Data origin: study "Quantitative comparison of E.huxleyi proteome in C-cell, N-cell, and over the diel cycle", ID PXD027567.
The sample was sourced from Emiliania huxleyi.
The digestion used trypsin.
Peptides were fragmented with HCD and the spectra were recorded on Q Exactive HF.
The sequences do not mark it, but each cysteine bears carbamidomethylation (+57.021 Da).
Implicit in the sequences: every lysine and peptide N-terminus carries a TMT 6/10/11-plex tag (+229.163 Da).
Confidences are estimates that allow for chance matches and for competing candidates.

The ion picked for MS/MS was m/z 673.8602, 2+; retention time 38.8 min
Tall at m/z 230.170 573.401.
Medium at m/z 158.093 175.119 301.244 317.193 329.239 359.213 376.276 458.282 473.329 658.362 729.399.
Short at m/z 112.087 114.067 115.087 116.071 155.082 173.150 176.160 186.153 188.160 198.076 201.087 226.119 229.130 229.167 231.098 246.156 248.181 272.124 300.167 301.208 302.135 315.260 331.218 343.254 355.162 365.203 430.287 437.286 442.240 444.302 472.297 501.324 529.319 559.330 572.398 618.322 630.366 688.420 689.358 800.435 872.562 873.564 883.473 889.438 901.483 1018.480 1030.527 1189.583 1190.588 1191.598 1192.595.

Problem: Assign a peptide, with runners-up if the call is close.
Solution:
1) VEAEAATEAAR - 0.99

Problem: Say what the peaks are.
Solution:
  112.087 R-17 immonium
  158.093 y1-17
  175.119 y1
  229.130 y2-17
  230.170 tag ion
  246.156 y2
  272.124 internal AEA
  300.167 y3-17
  301.244 a1
  302.135 internal ATE
  317.193 y3
  329.239 b1
  430.287 a2
  458.282 b2
  501.324 a3
  529.319 b3
  618.322 y6
  630.366 a4
  658.362 b4
  689.358 y7
  729.399 b5
  800.435 b6
  883.473 b7-18
  889.438 y9
  901.483 b7
  1018.480 y10
  1030.527 b8

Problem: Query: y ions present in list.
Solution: y1, y2, y3, y6, y7, y9 and y10.

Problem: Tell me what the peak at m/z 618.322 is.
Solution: For m/z 618.322, the assignment is y6: the last 6 residues (ATEAAR), charge 1+.